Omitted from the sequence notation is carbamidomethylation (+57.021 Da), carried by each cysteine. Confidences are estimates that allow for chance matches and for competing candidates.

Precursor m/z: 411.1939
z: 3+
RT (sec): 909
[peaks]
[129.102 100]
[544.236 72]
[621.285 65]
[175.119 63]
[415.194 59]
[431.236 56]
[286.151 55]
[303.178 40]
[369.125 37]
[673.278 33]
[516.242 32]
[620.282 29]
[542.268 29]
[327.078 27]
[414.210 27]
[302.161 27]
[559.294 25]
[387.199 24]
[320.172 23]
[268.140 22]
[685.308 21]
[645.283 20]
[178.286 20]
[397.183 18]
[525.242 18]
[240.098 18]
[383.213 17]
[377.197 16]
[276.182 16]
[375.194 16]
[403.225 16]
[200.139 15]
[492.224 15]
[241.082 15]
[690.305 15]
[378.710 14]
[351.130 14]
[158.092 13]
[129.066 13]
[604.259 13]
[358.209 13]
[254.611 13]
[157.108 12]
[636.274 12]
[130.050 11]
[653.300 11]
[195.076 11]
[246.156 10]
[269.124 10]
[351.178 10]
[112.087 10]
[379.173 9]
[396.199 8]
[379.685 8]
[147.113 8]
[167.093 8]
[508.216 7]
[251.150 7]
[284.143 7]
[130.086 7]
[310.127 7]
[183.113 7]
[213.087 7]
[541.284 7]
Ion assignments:
y1 +R: 175.119
y2 +Q: 303.178
y3 +Q: 431.236
y4 +Q: 559.294
b2 +RE: 286.151
b3 +E: 415.194
b4 +E: 544.236
b5 +E: 673.278
y1-H2O: 157.108
y1-NH3: 158.092
y3-NH3: 414.210
y4-H2O: 541.284
y4-NH3: 542.268
b2-H2O: 268.140
b2-NH3: 269.124
b3-H2O: 397.183
a3: 387.199
a4: 516.242
a5: 645.283
immonium R-NH3: 112.087
Suggested sequence: REEEEQQQR [0.99]
Molecular formula: C47H78N18O21; Monoisotopic mass: 1230.5589 Da; Precursor mass error: +0.8 ppm; Bond coverage: 7 of 8; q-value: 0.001; Order taken from the database: R1-E2

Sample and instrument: Species of origin: Escherichia coli. The study develops and validates false-discovery-rate estimation for protein-protein interactions identified by crosslinking mass spectrometry in E. coli. In this dataset, complexes affinity-purified from E. coli K12 strains with endogenously SPA-tagged RpoB, NusG or YacL were crosslinked with the photoactivatable crosslinker sulfo-SDA. Crosslinked peptides were separated by size exclusion and acquired per fraction in duplicate injections to map the binding site of YacL on RNA polymerase. Sample details: run type: fraction series; strain: K12; material: affinity pull-down eluate from cell lysate; genotype: SPA-tagged rpoB; treatment: anti-FLAG pull-down, bait RpoB; extract: sulfo-SDA crosslinked tryptic peptides, peptide size exclusion fraction; fraction: SEC fraction 10. Peptides were produced with trypsin as the protease. The spectra were recorded on Orbitrap Fusion Lumos.